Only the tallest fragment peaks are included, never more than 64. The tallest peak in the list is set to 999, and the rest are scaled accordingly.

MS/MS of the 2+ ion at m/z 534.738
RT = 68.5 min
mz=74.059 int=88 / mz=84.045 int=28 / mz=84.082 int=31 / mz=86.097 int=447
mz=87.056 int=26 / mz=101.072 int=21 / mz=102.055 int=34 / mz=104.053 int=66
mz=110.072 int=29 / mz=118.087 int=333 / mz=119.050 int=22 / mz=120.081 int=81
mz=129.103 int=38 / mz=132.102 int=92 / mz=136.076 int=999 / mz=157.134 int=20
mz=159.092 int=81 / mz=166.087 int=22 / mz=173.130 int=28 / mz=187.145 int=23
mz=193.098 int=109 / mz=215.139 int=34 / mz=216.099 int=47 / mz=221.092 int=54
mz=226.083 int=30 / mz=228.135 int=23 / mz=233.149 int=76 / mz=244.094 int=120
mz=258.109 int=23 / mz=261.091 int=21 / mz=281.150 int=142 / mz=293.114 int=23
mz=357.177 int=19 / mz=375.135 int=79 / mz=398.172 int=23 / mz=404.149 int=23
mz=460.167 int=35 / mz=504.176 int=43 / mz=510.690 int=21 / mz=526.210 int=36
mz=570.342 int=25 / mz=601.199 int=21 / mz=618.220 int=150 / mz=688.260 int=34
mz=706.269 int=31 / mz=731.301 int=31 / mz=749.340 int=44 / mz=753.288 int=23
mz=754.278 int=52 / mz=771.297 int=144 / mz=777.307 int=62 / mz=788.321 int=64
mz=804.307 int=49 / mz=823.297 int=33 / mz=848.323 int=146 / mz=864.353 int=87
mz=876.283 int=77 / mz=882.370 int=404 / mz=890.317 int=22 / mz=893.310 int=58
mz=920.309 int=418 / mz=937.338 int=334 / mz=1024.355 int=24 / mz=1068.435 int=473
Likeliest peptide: NEMENLGYV, confident
Elemental formula: C45H69N11O17S
Calculated mass: 1067.4594 Da
Backbone bonds with an ion: 7 of 8
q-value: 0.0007
Protein match: Zinc finger matrin-type protein 3 (ZMAT3, Q9HA38)
Location: 281-289
Species: Homo sapiens
Precursor neutral mass: 1067.461 Da
Order not fixed by the main ion series: N1-E2
Identified fragments: {"y1 +V": 118.087, "y2 +Y": 281.150, "b2 +NE": 244.094, "b3 +M": 375.135, "b4 +E": 504.176, "b5 +N": 618.220, "b6 +L": 731.301, "b7 +G": 788.321, "b2-H2O": 226.083, "b5-NH3": 601.199, "b7-NH3": 771.297, "a1": 87.056, "a2": 216.099, "int(GY-CO)": 193.098, "int(GY)": 221.092, "int(NL)": 228.135, "int(EM)": 261.091, "int(ENL)": 357.177, "immonium E-H2O": 84.045, "immonium L/I": 86.097, "immonium E": 102.055, "immonium M": 104.053, "immonium Y": 136.076}

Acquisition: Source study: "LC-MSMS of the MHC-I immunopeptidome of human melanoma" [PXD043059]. Source organism: Homo sapiens. Prep note: protease digestion skipped. Which instrument? orbitrap.